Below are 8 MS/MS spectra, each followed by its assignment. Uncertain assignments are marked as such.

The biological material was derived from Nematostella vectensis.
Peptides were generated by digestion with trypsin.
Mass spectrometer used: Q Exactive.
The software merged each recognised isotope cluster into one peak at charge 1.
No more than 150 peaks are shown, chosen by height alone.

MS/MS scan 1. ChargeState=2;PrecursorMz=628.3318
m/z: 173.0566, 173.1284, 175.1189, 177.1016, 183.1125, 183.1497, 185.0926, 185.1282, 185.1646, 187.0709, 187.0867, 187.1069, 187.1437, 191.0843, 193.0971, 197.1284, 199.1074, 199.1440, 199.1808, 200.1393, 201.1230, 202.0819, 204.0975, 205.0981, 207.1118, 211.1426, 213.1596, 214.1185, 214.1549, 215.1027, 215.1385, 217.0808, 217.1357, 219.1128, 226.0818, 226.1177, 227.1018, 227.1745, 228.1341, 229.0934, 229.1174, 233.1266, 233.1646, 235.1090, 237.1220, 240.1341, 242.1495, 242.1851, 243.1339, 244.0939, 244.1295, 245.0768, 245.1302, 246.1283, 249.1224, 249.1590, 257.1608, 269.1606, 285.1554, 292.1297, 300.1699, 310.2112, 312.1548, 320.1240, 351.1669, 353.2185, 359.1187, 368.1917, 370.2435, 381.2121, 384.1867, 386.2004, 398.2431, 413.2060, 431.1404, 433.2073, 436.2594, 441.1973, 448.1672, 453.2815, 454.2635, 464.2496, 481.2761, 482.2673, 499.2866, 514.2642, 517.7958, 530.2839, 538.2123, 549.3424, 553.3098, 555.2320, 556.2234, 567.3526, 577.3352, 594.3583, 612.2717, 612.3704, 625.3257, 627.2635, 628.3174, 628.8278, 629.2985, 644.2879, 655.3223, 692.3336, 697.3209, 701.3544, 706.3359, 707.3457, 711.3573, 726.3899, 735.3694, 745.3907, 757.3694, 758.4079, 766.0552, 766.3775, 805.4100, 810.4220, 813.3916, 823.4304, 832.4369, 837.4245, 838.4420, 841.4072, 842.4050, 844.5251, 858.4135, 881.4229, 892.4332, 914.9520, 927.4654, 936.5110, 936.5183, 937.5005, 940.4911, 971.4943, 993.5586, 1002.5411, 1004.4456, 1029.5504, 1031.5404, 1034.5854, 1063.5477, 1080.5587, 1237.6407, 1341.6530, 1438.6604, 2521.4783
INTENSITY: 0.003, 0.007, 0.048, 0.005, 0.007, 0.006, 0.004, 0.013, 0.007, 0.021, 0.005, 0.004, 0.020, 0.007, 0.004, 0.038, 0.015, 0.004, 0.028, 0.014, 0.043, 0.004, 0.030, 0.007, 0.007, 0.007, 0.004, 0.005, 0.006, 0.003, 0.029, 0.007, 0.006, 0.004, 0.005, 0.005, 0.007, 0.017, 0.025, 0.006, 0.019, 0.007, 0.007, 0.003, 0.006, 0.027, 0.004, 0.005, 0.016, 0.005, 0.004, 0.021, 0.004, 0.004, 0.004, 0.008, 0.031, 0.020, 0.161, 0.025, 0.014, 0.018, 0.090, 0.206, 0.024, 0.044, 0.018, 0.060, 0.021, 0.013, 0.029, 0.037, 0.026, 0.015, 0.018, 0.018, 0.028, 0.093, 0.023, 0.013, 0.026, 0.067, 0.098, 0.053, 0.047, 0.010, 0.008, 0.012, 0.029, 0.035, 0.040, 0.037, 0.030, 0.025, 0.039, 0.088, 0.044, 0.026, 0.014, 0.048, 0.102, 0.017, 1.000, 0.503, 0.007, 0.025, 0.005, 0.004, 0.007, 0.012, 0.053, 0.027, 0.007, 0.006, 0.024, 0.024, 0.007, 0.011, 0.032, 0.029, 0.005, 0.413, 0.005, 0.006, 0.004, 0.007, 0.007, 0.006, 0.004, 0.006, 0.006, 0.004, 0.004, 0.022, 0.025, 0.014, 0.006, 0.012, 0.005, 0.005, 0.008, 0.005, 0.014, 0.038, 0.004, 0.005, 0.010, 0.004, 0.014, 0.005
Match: GNLITIPVDENA
How sure: secure
Mods: none
Intensity explained: 27%
Fragment ions: y2 (204.0975) | y4 (448.1672) | y6 (644.2879) | y7 (757.3694) | y8 (858.4135) | y9 (971.4943) | b3 (285.1554) | b4 (398.2431) | b5 (499.2866) | b6 (612.3704) | y2-NH3 (187.0709) | y4-NH3 (431.1404) | b4-NH3 (381.2121) | b5-H2O (481.2761) | b6-H2O (594.3583) | a3 (257.1608) | a4 (370.2435) | int IPV (310.2112) | int PVD (312.1548) | int DEN (359.1187) | int PVDE (441.1973)

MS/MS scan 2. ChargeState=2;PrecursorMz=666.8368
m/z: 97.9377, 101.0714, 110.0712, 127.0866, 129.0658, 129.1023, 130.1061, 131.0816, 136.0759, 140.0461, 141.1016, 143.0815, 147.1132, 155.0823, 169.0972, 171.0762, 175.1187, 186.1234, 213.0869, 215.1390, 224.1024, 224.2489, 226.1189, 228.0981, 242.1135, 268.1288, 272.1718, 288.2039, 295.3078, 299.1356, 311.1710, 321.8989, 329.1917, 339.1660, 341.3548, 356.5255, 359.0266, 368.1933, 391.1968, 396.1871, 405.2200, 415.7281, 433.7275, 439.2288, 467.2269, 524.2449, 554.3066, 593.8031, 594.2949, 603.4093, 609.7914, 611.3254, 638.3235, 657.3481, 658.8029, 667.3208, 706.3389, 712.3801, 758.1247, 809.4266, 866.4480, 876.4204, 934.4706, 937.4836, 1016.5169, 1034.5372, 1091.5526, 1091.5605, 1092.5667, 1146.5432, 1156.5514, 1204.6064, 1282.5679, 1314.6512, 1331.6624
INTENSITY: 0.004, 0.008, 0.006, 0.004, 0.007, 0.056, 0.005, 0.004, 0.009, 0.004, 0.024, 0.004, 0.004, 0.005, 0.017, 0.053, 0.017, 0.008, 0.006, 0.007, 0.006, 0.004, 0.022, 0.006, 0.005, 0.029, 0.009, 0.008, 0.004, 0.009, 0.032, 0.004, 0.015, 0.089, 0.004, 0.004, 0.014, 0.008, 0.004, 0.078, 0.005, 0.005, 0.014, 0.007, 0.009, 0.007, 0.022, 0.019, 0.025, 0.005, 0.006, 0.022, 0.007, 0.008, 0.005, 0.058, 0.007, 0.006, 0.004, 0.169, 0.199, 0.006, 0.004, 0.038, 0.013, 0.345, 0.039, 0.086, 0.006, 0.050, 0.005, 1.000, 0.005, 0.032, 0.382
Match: GAP[Oxidation]GPAGPTGPQGPR
How sure: favoured
Fragment ions: y1 (175.1187) | y2 (272.1718) | y3 (329.1917) | y5 (554.3066) | y6 (611.3254) | y7 (712.3801) | y8 (809.4266) | y8 2+ (405.2200) | y9 (866.4480) | y9 2+ (433.7275) | y10 (937.4836) | y11 (1034.5372) | y12 (1091.5605) | y13 (1204.6064) | y14 2+ (638.3235) | b2 (129.0658) | b3 (242.1135) | b4 (299.1356) | b5 (396.1871) | b6 (467.2269) | b7 (524.2449) | b11 (876.4204) | y6-NH3 (594.2949) | y13-H2O 2+ (593.8031) | b3-H2O (224.1024) | a2 (101.0714) | a5 (368.1933) | a6 (439.2288) | int GP-CO (127.0866) | int PA-CO (141.1016) | int P[Oxidation]G-CO (143.0815) | int GP (155.0823) | int PA (169.0972) | int P[Oxidation]G (171.0762) | int PQ (226.1189) | int P[Oxidation]GP (268.1288) | int AP[Oxidation]GP (339.1660) | y12 13C (1092.5667)

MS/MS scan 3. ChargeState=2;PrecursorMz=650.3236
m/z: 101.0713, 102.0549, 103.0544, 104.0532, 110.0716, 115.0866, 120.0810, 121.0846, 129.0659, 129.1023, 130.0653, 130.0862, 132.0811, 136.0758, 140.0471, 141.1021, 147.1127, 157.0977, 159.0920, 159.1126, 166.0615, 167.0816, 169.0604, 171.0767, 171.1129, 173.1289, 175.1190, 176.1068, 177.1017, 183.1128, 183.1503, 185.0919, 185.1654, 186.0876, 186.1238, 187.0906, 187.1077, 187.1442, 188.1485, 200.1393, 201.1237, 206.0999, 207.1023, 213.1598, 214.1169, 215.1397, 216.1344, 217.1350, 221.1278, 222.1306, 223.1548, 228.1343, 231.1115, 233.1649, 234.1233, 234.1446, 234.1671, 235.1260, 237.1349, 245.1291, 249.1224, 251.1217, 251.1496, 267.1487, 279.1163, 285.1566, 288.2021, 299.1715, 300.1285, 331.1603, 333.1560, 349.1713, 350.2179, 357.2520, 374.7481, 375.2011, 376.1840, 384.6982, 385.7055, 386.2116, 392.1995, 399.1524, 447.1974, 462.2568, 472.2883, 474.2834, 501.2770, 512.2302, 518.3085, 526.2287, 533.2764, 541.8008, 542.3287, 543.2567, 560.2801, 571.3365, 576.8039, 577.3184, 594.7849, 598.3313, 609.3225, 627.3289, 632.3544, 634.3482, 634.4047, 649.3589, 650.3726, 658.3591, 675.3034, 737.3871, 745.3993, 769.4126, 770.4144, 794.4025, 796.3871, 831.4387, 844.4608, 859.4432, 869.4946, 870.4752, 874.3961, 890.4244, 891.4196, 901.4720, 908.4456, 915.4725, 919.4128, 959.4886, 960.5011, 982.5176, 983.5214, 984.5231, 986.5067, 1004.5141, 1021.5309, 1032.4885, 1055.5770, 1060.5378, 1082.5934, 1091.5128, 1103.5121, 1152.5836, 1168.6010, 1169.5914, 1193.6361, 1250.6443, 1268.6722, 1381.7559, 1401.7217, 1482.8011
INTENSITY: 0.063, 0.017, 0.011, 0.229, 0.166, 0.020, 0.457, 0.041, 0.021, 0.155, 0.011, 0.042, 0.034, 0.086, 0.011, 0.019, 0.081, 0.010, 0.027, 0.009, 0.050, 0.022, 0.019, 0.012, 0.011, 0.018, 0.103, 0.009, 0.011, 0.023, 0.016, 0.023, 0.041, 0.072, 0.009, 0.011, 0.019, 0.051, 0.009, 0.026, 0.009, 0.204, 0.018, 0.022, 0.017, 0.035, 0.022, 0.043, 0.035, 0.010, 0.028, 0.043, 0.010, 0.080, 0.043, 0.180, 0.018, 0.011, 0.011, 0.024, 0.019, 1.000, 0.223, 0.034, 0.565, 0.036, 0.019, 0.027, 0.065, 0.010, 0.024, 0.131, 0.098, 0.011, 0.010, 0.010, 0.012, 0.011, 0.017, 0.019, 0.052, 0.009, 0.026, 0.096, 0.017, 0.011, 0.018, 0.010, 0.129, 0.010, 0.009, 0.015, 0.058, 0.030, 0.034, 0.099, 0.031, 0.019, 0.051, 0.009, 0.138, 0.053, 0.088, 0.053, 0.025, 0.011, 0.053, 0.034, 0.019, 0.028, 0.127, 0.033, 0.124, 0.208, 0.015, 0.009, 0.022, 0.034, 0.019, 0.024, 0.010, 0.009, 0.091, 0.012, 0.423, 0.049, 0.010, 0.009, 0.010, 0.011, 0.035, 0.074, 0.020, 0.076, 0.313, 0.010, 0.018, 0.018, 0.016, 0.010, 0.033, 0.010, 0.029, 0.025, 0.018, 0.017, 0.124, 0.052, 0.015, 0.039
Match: MFINGQFLDSK
How sure: favoured
Fragment ions: y1 (147.1127) | y2 (234.1446) | y3 (349.1713) | y4 (462.2568) | y5 (609.3225) | y6 (737.3871) | y7 (794.4025) | y8 (908.4456) | y9 (1021.5309) | y10 (1168.6010) | b2 (279.1163) | b3 (392.1995) | y1-H2O (129.1023) | y1-NH3 (130.0862) | y2-H2O (216.1344) | y3-H2O (331.1603) | y8-NH3 (891.4196) | a2 (251.1217) | int GQ (186.0876) | int IN-CO (200.1393) | int IN (228.1343) | int ING (285.1566) | int NGQ (300.1285) | int GQF (333.1560) | int FIN (375.2011) | int FLD (376.1840) | int NGQF (447.1974) | imm Q (101.0713) | imm M (104.0532) | imm F (120.0810) | imm F 13C (121.0846) | int GQ 13C (187.0906)

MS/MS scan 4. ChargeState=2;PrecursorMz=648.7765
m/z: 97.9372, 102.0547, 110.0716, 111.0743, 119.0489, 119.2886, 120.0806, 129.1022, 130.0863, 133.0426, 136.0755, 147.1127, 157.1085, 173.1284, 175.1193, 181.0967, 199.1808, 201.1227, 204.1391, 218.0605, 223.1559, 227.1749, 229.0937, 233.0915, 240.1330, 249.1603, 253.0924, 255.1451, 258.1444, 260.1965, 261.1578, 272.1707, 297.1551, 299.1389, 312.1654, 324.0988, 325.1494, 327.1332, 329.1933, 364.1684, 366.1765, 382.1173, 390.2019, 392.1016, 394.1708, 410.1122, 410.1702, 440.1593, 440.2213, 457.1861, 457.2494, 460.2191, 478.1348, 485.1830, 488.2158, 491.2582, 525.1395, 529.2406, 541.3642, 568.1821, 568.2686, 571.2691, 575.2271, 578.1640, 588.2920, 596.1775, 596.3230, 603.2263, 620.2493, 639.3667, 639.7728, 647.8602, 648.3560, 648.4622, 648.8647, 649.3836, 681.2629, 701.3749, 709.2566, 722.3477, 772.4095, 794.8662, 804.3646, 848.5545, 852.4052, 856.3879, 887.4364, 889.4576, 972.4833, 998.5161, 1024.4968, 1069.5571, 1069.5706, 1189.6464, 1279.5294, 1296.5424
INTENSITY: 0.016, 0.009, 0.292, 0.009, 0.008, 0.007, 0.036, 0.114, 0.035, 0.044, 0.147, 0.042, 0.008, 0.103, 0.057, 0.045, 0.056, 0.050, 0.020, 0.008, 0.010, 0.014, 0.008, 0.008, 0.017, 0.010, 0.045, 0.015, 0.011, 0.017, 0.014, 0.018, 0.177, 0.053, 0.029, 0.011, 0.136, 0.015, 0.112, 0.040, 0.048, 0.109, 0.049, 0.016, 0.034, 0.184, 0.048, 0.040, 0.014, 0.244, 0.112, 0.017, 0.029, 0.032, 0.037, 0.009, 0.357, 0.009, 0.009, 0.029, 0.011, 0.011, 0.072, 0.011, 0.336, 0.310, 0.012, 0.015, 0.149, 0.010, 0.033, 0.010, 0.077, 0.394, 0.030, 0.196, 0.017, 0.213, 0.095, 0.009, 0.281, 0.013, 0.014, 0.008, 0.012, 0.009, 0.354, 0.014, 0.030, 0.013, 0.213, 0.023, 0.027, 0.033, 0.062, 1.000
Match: C[Pyro-carbamidomethyl]EHDAIMQGPR
How sure: favoured
Fragment ions: y1 (175.1193) | y2 (272.1707) | y3 (329.1933) | y4 (457.2494) | y5 (588.2920) | y6 (701.3749) | y7 (772.4095) | y8 (887.4364) | y9 (1024.4968) | b3 (410.1122) | b4 (525.1395) | b5 (596.1775) | b6 (709.2566) | y1-H2O (157.1085) | y2-NH3 (255.1451) | y3-NH3 (312.1654) | y4-NH3 (440.2213) | y5-NH3 (571.2691) | y10-H2O 2+ (568.2686) | b3-H2O (392.1016) | b5-H2O (578.1640) | a3 (382.1173) | a5 (568.1821) | a6 (681.2629) | p-H2O 2+ (639.7728) | p (1296.5424) | int HD (253.0924) | imm E (102.0547) | imm H (110.0716) | imm H 13C (111.0743)

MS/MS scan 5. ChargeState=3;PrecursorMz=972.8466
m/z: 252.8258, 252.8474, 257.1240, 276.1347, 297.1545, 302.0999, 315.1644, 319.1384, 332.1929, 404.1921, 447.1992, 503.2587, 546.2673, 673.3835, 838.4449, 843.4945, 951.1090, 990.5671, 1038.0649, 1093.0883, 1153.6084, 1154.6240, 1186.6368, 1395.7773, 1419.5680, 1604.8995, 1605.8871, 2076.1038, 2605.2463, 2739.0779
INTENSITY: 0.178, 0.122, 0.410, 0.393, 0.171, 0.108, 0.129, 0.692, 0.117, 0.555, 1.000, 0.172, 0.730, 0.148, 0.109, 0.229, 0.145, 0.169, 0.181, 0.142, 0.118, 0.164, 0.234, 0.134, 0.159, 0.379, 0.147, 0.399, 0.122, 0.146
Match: [Carbamyl]-FQQVPAQPGQTSPLLQYFGILLDQGK
How sure: uncertain
Fragment ions: y3 (332.1929) | y6 (673.3835) | y8 (843.4945) | y9 (990.5671) | y10 (1153.6084) | y14 (1604.8995) | y19 2+ (1038.0649) | b2 (319.1384) | b3 (447.1992) | b4 (546.2673) | y3-NH3 (315.1644) | y20-H2O 2+ (1093.0883) | int QQ (257.1240) | int PAQ (297.1545)

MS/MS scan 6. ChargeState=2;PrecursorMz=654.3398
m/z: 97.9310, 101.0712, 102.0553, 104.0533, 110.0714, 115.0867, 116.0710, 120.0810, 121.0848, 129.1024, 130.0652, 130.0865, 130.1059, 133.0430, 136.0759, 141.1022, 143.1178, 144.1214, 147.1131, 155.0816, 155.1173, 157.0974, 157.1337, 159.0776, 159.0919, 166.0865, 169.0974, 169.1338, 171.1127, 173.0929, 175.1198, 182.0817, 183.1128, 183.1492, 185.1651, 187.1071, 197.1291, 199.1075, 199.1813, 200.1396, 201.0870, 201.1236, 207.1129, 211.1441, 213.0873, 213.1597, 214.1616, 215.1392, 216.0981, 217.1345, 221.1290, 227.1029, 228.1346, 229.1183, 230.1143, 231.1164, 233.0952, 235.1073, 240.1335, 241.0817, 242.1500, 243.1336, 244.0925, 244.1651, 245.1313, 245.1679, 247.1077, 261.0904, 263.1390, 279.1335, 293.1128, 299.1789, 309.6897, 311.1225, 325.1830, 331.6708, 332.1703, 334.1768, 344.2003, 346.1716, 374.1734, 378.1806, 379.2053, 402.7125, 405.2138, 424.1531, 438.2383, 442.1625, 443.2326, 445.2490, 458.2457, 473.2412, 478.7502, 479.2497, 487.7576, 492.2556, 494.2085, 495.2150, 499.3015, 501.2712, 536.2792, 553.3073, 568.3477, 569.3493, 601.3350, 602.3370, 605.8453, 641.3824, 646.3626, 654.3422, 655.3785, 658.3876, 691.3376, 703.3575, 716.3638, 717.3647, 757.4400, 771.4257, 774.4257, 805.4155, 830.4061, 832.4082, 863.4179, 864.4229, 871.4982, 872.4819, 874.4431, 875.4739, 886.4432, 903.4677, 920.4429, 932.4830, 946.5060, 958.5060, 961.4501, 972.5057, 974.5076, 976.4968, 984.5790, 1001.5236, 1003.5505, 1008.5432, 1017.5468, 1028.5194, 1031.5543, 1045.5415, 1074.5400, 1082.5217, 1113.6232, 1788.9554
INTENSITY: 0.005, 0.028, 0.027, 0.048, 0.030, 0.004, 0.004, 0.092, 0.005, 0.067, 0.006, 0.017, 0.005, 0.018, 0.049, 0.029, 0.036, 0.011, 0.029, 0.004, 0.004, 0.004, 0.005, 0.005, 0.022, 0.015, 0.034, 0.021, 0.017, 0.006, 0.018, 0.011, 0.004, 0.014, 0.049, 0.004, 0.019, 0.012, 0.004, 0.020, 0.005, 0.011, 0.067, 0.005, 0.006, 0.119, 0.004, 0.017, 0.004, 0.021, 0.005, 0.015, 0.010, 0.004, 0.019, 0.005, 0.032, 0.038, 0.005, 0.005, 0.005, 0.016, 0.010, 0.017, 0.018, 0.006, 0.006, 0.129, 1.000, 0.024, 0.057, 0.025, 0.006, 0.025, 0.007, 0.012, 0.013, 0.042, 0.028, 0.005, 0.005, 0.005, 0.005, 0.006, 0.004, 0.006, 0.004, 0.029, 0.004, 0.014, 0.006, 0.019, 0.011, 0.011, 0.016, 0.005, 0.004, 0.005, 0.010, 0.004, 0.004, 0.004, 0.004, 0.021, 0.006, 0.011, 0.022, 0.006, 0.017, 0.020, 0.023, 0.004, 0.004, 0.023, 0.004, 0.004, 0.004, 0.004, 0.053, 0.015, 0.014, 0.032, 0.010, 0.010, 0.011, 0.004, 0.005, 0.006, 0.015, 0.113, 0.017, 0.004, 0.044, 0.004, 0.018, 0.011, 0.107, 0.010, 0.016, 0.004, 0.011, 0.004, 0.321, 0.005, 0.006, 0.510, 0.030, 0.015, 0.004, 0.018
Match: LRQTFQEAAPF
How sure: secure
Mods: none
Intensity explained: 58%
Taxon: Nematostella vectensis
Fragment ions: y1 (166.0865) | y2 (263.1390) | y3 (334.1768) | y4 (405.2138) | b4 (499.3015) | b5 (646.3626) | b6 (774.4257) | b7 (903.4677) | b8 (974.5076) | b8 2+ (487.7576) | b9 (1045.5415) | b6-NH3 2+ (379.2053) | b7-NH3 (886.4432) | b7-H2O 2+ (443.2326) | b8-H2O 2+ (478.7502) | b9-NH3 (1028.5194) | a7 (875.4739) | a8 (946.5060) | a9 (1017.5468) | p 2+ (654.3422) | int AP-CO (141.1022) | int AP (169.0974) | int EA-CO (173.0929) | int EA (201.0870) | int QT (230.1143) | int AAP (240.1335) | imm Q (101.0712) | imm E (102.0553) | imm F (120.0810) | imm F 13C (121.0848) | int QT 13C (231.1164) | b8-H2O 2+ 13C (479.2497)

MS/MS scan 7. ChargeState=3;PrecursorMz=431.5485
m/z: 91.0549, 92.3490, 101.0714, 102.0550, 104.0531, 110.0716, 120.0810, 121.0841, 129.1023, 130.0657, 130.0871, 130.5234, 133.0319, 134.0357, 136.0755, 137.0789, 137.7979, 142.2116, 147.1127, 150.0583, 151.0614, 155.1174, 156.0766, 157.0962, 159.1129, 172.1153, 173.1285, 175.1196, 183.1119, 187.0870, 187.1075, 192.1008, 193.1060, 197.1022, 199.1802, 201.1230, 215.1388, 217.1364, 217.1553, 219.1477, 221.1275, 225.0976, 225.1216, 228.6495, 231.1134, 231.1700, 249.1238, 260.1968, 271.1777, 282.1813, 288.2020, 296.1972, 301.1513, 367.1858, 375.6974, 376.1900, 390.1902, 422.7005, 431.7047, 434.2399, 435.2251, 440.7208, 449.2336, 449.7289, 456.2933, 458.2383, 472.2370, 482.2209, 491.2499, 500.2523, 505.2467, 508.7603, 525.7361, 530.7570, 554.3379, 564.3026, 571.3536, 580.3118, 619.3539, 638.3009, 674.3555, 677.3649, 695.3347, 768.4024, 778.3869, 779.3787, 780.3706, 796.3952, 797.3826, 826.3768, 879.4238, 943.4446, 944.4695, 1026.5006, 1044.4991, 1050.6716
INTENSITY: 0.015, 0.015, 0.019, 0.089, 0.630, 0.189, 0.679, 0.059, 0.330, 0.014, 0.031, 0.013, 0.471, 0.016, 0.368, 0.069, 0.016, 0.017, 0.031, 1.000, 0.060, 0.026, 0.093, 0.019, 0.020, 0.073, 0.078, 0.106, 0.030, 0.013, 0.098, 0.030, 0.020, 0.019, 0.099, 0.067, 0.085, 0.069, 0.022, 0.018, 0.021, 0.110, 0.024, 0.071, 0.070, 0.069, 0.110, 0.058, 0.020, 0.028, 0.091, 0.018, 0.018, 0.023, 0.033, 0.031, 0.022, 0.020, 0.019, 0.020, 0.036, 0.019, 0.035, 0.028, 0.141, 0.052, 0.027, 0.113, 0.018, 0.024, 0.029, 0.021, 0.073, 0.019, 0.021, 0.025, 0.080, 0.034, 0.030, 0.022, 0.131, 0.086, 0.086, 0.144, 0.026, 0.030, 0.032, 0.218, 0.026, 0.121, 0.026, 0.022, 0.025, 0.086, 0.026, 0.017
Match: TKHENSVFTVM
How sure: probable
Mods: none
Intensity explained: 47%
Taxon: Nematostella vectensis
Fragment ions: y1 (150.0583) | y2 (249.1238) | y7 (797.3826) | b7 (796.3952) | b8 (943.4446) | b8 2+ (472.2370) | b9 (1044.4991) | y2-H2O (231.1134) | y7-NH3 (780.3706) | b7-H2O (778.3869) | b7-NH3 (779.3787) | b7-NH3 2+ (390.1902) | b9-H2O (1026.5006) | int SV-CO (159.1129) | int TV-CO (173.1285) | int TV-H2O (183.1119) | int SV (187.1075) | int TV (201.1230) | int NSV (301.1513) | int SVFT (435.2251) | imm E (102.0550) | imm M (104.0531) | imm H (110.0716) | imm F (120.0810) | imm F 13C (121.0841) | y1 13C (151.0614)

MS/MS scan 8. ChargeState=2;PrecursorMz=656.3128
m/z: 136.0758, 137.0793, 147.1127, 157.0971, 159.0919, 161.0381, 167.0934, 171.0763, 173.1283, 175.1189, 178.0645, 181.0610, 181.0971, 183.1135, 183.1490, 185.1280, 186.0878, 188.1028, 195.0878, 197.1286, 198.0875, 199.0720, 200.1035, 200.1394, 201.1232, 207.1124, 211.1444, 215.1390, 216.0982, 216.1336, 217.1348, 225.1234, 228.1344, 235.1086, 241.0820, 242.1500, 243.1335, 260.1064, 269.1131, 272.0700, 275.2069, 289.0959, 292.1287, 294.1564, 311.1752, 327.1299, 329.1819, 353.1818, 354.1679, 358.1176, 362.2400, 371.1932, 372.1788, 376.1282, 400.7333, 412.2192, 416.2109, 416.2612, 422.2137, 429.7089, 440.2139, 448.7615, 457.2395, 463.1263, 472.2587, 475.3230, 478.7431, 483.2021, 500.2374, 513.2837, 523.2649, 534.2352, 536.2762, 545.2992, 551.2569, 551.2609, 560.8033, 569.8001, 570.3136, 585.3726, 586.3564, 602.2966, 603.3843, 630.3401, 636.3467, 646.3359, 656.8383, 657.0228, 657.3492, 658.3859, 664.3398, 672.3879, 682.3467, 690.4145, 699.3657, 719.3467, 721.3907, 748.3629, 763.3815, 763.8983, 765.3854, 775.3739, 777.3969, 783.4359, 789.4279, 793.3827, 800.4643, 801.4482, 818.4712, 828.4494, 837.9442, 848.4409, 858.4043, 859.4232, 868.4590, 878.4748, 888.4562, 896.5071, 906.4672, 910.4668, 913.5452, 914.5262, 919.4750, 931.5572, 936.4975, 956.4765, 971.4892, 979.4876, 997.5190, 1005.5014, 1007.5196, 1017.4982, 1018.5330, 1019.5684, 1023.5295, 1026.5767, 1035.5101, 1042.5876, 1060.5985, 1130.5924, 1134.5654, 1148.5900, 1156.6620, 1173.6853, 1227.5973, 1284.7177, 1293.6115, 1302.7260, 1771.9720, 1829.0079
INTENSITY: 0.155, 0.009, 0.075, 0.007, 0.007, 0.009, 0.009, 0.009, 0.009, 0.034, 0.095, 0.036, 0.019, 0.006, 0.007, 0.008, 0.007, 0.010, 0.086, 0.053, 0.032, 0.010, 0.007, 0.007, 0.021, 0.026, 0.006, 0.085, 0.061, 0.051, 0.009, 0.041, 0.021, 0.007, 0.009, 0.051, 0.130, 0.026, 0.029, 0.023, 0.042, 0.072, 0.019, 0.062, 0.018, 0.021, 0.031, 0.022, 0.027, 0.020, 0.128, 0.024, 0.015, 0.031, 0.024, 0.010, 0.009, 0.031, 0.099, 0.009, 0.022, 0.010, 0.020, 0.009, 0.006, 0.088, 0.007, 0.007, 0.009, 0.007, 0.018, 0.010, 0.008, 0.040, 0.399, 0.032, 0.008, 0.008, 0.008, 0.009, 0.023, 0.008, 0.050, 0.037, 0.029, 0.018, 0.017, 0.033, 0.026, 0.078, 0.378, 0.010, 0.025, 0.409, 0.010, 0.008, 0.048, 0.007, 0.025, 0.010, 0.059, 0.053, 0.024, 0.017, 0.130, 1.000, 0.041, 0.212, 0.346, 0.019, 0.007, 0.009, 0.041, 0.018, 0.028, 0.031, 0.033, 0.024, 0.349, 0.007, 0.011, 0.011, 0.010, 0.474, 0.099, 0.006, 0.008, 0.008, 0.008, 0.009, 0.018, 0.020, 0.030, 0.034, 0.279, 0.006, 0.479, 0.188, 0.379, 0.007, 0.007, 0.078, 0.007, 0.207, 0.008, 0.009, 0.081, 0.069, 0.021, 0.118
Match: C[Carbamidomethyl]QSFMLELQR
How sure: probable
Mods: carbamidomethylation on C1
Intensity explained: 9%
Fragment ions: y1 (175.1189) | y3 (416.2612) | y4 (545.2992) | y5 (658.3859) | y6 (789.4279) | y7 (936.4975) | y8 (1023.5295) | b2 (289.0959) | b3 (376.1282) | y7-NH3 (919.4750) | y9-NH3 (1134.5654) | b2-NH3 (272.0700) | b3-H2O (358.1176)